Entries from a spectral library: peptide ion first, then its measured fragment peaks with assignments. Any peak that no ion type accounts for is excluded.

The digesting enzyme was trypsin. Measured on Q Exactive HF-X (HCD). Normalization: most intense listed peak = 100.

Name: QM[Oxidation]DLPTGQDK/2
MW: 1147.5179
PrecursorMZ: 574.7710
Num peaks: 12
129.104 68 y1-H2O+
130.088 28 y1-NH3+
147.115 55 y1+
259.078 23 b2-NH3+
374.106 81 b3-NH3+
447.228 9 y4+
499.220 9 int PTGQD
548.274 9 y5+
565.768 70 precursor-H2O++
645.328 100 y6+
758.409 10 y7+
873.426 16 y8+
Est. probability: 0.90

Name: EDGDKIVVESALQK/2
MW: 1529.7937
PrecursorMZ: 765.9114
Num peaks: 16
101.073 58 Imm-Q
129.104 99 y1-H2O+
130.088 24 y1-NH3+
147.115 88 y1+
258.148 30 y2-NH3+
275.176 20 y2+
546.335 27 y5+
640.298 22 b6-H2O+
643.879 24 y12++
658.312 32 b6+
701.390 18 y13++
756.912 100 precursor-H2O++
757.403 91 precursor-NH3++
774.447 74 y7+
873.514 85 y8+
986.602 45 y9+
Est. probability: 0.99

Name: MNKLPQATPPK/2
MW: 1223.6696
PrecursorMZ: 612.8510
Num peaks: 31
104.055 16 Imm-M
129.104 65 y1-H2O+
130.089 4 y1-NH3+
147.115 12 y1+
226.121 12 int PQ
229.068 5 b2-NH3+
242.190 8 int KL
243.149 10 int NK
244.169 17 y2+
246.094 18 b2+
323.214 5 y3-H2O+
341.223 83 y3+
356.180 5 b3-H2O+
356.234 4 int NKL
357.163 11 b3-NH3+
369.717 5 y7++
374.191 18 b3+
398.207 9 int PQAT
442.275 7 y4+
459.279 4 a4+
469.265 19 b4-H2O+
487.276 48 b4+
490.308 8 y9++
547.332 6 y10++
604.335 6 precursor-NH3++
720.419 7 y7-H2O+
738.424 100 y7+
851.512 23 y8+
884.483 7 b8+
979.603 10 y9+
1093.653 4 y10+
Est. probability: 0.99